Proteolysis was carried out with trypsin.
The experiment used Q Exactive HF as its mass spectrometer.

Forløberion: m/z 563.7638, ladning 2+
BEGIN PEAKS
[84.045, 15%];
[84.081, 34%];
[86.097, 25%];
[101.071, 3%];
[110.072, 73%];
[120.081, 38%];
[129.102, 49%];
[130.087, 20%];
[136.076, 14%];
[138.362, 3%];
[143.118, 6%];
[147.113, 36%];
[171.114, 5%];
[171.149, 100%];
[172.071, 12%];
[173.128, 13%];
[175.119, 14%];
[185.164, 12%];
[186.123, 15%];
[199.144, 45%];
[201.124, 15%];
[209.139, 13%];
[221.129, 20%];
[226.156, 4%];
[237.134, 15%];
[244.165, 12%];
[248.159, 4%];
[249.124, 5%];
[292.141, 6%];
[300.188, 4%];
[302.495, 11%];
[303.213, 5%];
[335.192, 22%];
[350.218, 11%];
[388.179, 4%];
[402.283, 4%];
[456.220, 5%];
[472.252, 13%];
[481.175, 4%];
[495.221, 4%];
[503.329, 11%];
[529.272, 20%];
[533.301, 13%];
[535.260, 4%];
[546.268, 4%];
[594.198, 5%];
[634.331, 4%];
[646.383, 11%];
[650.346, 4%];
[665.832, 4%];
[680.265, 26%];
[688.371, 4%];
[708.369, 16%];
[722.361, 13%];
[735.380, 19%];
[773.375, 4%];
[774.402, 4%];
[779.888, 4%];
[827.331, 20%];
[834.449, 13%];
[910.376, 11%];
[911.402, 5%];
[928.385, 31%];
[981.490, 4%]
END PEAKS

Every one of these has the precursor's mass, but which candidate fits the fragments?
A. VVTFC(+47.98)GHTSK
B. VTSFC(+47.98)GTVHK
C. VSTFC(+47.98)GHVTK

Candidate A. Counting the matched b and y ions gives 9 for A, 2 for B and 2 for C.

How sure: 90%
Fragment annotation: [(84.08, "K-NH3 immonium"), (110.07, "H immonium"), (120.08, "F immonium"), (129.10, "y1-H2O"), (130.09, "y1-NH3"), (147.11, "y1"), (171.15, "a2"), (173.13, "internal VT-CO"), (199.14, "b2"), (201.12, "internal VT"), (221.13, "internal TF-CO"), (249.12, "internal TF"), (300.19, "b3"), (335.19, "y3"), (472.25, "y4"), (529.27, "y5"), (680.27, "y6"), (827.33, "y7"), (910.38, "y8-H2O"), (928.39, "y8")]